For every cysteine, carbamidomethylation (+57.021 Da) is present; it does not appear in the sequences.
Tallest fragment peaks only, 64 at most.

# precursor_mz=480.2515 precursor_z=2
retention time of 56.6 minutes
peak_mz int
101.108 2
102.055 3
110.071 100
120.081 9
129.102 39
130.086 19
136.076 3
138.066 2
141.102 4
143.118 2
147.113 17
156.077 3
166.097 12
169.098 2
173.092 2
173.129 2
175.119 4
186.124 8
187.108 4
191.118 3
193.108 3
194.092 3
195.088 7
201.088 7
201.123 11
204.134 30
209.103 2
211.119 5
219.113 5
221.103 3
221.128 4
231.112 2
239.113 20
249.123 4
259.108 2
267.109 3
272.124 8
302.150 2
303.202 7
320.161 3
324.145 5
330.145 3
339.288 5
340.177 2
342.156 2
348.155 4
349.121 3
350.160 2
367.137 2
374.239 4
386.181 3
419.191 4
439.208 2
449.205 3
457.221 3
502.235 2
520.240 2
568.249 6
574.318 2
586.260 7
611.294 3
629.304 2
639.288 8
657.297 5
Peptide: HTFAEAVGK
Probability correct: 0.99
Close rivals: none found
Elemental formula: C43H66N12O13
Matched intensity: 80%
Protein: Isocitric dehydrogenase subunit beta (Idh3b, Q9VD58)
Protein positions: 298-306
Protein's organism: Drosophila melanogaster
Observed mass: 958.488 Da
Order taken from the database: H1-T2
Ions assigned:
ion	m/z
Imm-K	101.11
Imm-E	102.06
Imm-H	110.07
Imm-F	120.08
y1-H2O	129.10
y1-NH3	130.09
y1	147.11
AE-CO internal	173.09
y2-H2O	186.12
y2-NH3	187.11
FA-CO internal	191.12
AE internal	201.09
y2	204.13
a2	211.12
FA internal	219.11
b2-H2O	221.10
TF-CO internal	221.13
TF-H2O internal	231.11
b2	239.11
TF internal	249.12
AEA internal	272.12
TFA-H2O internal	302.15
y3	303.20
TFA internal	320.16
FAE-H2O internal	330.15
FAE internal	348.16
y4	374.24
b3	386.18
FAEA internal	419.19
b4-H2O	439.21
TFAE internal	449.21
b4	457.22
b5-H2O	568.25
y6	574.32
b5	586.26
a6	629.30
b6-H2O	639.29
b6	657.30

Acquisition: The sample originates from Drosophila melanogaster. Experimental condition: extract: affinity pull-down. The enzyme used for digestion was trypsin. How were the spectra acquired? On Q Exactive, using HCD.